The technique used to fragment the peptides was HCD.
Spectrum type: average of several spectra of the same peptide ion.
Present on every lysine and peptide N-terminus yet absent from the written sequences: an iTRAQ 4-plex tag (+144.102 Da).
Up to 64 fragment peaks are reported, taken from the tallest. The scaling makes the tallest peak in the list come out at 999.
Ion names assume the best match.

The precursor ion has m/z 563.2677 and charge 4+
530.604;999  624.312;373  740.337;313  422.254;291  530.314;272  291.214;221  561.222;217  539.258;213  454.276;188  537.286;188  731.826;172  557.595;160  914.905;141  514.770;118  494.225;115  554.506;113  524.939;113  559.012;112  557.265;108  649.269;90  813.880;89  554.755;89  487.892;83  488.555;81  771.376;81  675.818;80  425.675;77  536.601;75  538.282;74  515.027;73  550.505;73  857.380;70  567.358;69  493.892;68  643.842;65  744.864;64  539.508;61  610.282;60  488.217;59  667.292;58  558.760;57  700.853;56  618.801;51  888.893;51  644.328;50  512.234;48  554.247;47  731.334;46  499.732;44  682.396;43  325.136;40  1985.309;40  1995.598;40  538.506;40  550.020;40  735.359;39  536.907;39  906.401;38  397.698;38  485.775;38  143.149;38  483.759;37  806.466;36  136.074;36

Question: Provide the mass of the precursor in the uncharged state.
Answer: Evaluating 4 × (m/z − 1.00728) gives 2249.042 Da.

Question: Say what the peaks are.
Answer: y1 at 291.21, y2 at 422.25, y3 at 537.29, y4 at 624.31, y5 at 771.38, y8++ at 643.84, y9++ at 700.85, b4 at 649.27, b8++ at 618.80, b9++ at 675.82, b10++ at 740.34, b11++ at 813.88, b12++ at 857.38, b13++ at 914.91, y10-H2O++ at 735.36, b8-NH3++ at 610.28, b9-NH3++ at 667.29, b10-H2O++ at 731.33, b10-NH3++ at 731.83, b13-NH3++ at 906.40, precursor-H2O++++ at 558.76, precursor-NH3++++ at 559.01, y3 isotope at 538.28

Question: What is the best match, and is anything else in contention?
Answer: NM(ox)QDNSNKNEFSDMK
Conf.: 0.99
Not ruled out: -

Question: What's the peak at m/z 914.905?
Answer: The signal at m/z 914.905 is annotated b13++: the first 13 residues (NMQDNSNKNEFSD), charge 2+.

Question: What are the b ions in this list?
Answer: b4, b8, b9, b10, b11, b12 and b13.

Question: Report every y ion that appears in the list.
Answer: y1, y2, y3, y4, y5, y8 and y9.